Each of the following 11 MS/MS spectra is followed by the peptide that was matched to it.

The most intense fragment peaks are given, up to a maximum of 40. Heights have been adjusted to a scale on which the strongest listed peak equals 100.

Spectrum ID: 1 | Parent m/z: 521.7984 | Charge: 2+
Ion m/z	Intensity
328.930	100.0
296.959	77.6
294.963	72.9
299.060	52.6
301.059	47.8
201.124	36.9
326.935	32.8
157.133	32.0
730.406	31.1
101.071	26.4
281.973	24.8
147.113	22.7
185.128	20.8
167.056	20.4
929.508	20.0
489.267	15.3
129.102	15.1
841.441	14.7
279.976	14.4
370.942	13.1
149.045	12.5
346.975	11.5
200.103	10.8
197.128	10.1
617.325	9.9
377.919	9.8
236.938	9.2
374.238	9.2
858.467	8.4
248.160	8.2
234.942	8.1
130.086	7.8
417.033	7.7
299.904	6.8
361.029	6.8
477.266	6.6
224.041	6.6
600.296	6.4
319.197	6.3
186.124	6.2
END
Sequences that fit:
  IAQLQDNIK, 0.99
Molecular formula: C45H79N13O15; Precursor error: +0.4 ppm; Bond coverage: 7 of 8; Taxon: Bacillus subtilis; Order not shown by the fragments: N7-I8
Marked peaks:
ion	m/z
a2	157.133
y6	730.406
imm. Q	101.071
y1	147.113
b2	185.128
y8	929.508
y4	489.267
y1-H2O	129.102
y7-NH3	841.441
y5	617.325
y3	374.238
y7	858.467
y1-NH3	130.086
y5-NH3	600.296

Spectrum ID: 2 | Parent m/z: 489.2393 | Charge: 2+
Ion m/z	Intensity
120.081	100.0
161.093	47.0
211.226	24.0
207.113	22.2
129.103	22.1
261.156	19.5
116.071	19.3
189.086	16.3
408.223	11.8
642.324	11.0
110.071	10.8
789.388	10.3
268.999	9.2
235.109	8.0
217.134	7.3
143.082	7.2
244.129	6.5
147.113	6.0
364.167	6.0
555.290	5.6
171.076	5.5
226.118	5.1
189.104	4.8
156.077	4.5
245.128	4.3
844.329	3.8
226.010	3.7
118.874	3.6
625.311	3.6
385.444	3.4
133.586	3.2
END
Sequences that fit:
  TSFSFFNK, 0.99
Molecular formula: C47H64N10O13; Precursor error: -1.4 ppm; Bond coverage: 6 of 7; Taxon: Bacillus subtilis; Order not shown by the fragments: T1-S2
Marked peaks:
ion	m/z
imm. F	120.081
a2	161.093
int. SF-CO	207.113
y1-H2O	129.103
y2	261.156
b2	189.086
y3	408.223
y5	642.324
y6	789.388
int. SF	235.109
y2-NH3	244.129
y1	147.113
y4	555.290
b2-H2O	171.076

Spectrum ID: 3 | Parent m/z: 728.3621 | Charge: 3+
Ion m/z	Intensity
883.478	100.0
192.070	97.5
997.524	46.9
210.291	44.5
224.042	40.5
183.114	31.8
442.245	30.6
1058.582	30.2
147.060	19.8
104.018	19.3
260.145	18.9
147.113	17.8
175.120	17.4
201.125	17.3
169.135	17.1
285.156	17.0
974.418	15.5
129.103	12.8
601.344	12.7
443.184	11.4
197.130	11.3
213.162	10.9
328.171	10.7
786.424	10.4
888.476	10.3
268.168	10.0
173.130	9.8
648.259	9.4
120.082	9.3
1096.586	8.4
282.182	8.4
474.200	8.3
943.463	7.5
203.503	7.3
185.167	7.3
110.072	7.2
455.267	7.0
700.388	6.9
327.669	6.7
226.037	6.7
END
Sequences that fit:
  C[+71.0371]LDAC[+71.0371]PTGALVNPGQLNAQR, 0.90
Taxon: Bacillus subtilis
Marked peaks:
ion	m/z
y8	883.478
y9	997.524
y8²⁺	442.245
a1	147.060
a2	260.145
y1	175.120
b9	974.418
y5	601.344
y7	786.424
b5	648.259
y10	1096.586
b4	474.200

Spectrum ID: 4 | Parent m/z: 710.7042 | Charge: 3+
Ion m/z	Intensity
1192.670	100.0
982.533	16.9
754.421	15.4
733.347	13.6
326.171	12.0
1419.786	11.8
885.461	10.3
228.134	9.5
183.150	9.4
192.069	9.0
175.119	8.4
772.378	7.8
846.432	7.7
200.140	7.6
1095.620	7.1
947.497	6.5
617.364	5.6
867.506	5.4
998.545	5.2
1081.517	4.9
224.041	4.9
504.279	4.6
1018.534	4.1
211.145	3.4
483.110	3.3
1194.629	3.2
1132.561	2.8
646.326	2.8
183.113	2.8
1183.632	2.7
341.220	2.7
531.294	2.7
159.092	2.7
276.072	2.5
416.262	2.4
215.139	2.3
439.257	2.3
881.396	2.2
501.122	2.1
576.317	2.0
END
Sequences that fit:
  MQNRIEILNATLSDDQLR, 0.99
Molecular formula: C88H152N28O31S; Precursor error: +0.4 ppm; Bond coverage: 9 of 17; Taxon: Bacillus subtilis; Order not shown by the fragments: M1-E6, N9-A10, S13-D14, Q16-L17
Marked peaks:
ion	m/z
y6	733.347
b7	885.461
y1	175.119
b6	772.378
y7	846.432
b8	998.545
y10	1132.561
b10	1183.632
int. ILN	341.220
y4	531.294
y3	416.262

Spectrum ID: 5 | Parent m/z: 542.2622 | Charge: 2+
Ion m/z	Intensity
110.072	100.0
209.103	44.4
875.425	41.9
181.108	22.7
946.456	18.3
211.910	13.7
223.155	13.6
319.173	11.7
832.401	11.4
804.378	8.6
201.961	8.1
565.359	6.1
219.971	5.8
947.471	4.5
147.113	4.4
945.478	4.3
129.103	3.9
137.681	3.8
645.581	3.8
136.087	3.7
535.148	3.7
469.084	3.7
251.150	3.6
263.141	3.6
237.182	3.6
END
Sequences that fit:
  HAAENLESGR, 0.90
Molecular formula: C43H70N16O17; Precursor error: -0.6 ppm; Bond coverage: 4 of 9; Taxon: Bacillus subtilis; Order not shown by the fragments: E4-E7, S8-R10
Marked peaks:
ion	m/z
imm. H	110.072
b2	209.103
y8	875.425
a2	181.108
y9	946.456
y3	319.173
y7	804.378

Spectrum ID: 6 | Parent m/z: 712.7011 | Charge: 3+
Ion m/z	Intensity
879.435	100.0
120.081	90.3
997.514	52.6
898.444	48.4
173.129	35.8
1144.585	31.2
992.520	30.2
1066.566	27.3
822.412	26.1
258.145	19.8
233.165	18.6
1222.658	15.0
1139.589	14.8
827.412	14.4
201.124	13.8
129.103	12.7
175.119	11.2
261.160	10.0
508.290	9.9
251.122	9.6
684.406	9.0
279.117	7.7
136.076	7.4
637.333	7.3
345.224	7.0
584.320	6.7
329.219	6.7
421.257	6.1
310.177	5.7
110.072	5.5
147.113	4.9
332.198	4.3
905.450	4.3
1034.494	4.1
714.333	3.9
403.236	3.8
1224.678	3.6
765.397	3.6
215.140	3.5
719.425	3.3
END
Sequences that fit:
  IAVHYGADAVFIGGQEYGLR, 0.99
Molecular formula: C98H146N26O28; Precursor error: +0.7 ppm; Bond coverage: 13 of 19; Taxon: Bacillus subtilis; Order not shown by the fragments: I1-H4, G6-D8, G18-L19
Marked peaks:
ion	m/z
y8	879.435
imm. F	120.081
b10	997.514
b9	898.444
b11	1144.585
y9	992.520
y7	822.412
int. FI-CO	233.165
y10	1139.589
b8	827.412
y1	175.119
int. FI	261.160
y4	508.290
imm. Y	136.076
y5	637.333
y3	345.224
b5	584.320
b4	421.257
imm. H	110.072
y6	765.397

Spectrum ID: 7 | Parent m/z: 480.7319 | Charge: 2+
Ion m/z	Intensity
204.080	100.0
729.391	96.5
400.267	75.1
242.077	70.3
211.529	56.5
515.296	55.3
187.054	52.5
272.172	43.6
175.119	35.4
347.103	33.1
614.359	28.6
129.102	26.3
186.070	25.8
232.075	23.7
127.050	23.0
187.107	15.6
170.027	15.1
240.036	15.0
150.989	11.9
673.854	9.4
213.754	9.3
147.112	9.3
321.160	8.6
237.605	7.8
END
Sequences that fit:
  GC[+71.0371]DVDKPR, 0.90
Taxon: Bacillus subtilis
Marked peaks:
ion	m/z
a2	204.080
y6	729.391
y3	400.267
y4	515.296
y2	272.172
y1	175.119
b3	347.103
y5	614.359
b2	232.075

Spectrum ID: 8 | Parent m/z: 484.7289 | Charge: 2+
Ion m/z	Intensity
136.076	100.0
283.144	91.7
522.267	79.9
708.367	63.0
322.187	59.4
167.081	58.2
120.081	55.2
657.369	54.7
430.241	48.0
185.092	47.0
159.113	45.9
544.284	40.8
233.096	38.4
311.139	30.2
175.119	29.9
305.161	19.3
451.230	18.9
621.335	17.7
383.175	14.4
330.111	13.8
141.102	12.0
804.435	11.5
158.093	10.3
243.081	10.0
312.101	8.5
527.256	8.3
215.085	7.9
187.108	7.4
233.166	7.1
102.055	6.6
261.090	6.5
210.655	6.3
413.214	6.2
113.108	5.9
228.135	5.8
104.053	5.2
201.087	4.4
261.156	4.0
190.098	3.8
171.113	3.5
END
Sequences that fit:
  EMSVAEFR, 0.99
Molecular formula: C41H65N11O14S; Precursor error: -0.1 ppm; Bond coverage: 6 of 7; Taxon: Bacillus subtilis; Order not shown by the fragments: E1-M2
Marked peaks:
ion	m/z
y4	522.267
y6	708.367
y2	322.187
imm. F	120.081
int. SV-CO	159.113
a2	233.096
y1	175.119
y2-NH3	305.161
y3	451.230
y5	621.335
b3-H2O	330.111
y1-NH3	158.093
b2-H2O	243.081
int. SV	187.108
a1	102.055
b2	261.090
imm. M	104.053
int. AE	201.087
int. VA	171.113

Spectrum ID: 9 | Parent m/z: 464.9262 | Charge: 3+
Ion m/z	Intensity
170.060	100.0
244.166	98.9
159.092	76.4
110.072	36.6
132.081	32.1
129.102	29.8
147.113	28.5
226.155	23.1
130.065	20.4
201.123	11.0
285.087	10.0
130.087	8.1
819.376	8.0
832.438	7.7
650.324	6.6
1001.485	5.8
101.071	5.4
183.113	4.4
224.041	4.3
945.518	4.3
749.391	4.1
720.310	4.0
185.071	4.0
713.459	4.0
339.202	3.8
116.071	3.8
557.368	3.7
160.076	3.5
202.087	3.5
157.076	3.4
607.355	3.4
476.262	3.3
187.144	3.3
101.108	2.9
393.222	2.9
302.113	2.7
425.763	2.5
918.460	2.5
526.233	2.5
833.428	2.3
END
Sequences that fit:
  WDLQHGVVTIPK, 0.99
Molecular formula: C65H101N17O17; Precursor error: +0.5 ppm; Bond coverage: 6 of 11; Taxon: Bacillus subtilis; Order not shown by the fragments: W1-D2, L3-Q4, G6-V7, V8-I10
Marked peaks:
ion	m/z
y2	244.166
imm. W	159.092
imm. H	110.072
y1-H2O	129.102
y1	147.113
y2-H2O	226.155
int. VT	201.123
y1-NH3	130.087
b7-NH3	819.376
imm. Q	101.071
int. VT-H2O	183.113
b6-NH3	720.310
y7	713.459
y5	557.368
imm. K	101.108
b2	302.113
y8²⁺	425.763
b4-NH3	526.233

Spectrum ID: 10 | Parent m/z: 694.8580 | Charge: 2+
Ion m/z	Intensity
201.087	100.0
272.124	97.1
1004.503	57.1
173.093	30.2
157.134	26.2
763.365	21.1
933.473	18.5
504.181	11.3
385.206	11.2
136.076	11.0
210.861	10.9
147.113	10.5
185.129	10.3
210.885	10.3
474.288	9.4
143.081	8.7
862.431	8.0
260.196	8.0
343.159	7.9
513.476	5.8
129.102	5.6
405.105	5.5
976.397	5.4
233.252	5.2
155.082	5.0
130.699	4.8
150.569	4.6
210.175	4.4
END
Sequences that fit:
  AEAIAAVC[+71.0371]DDVLK, 0.90
Taxon: Bacillus subtilis
Marked peaks:
ion	m/z
b2	201.087
b3	272.124
y9	1004.503
a2	173.093
int. AI-CO	157.134
y6	763.365
y8	933.473
b4	385.206
y1	147.113
int. AI	185.129
y4	474.288
int. AA	143.081
y7	862.431
y2	260.196
y1-H2O	129.102
int. C[+71.0371]DD	405.105

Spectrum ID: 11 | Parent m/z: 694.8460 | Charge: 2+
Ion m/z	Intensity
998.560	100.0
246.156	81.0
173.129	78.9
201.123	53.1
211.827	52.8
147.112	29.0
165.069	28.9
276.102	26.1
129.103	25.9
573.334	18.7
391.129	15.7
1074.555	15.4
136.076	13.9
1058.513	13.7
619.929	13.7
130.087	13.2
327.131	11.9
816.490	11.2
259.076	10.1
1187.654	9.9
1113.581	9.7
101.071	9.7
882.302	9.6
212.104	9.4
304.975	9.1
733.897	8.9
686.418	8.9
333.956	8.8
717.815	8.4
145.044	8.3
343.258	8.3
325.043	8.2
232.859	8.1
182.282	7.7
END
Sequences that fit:
  M(ox)QDPNTIVIDAR, 0.90
Molecular formula: C57H97N17O21S; Precursor error: +0.6 ppm; Bond coverage: 5 of 11; Taxon: Bacillus subtilis; Order not shown by the fragments: M1-Q2, P4-T6, V8-D10, A11-R12
Marked peaks:
ion	m/z
y9	998.560
y2	246.156
b2	276.102
y5	573.334
b3	391.129
b3-CH4SO	327.131
b2-NH3	259.076
y10	1113.581
imm. Q	101.071
b2-CH4SO	212.104
y6	686.418

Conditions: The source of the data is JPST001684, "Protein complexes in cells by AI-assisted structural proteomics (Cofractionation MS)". Biological source: Bacillus subtilis subsp. subtilis str. 168. The digesting enzyme was trypsin. Run on Q Exactive.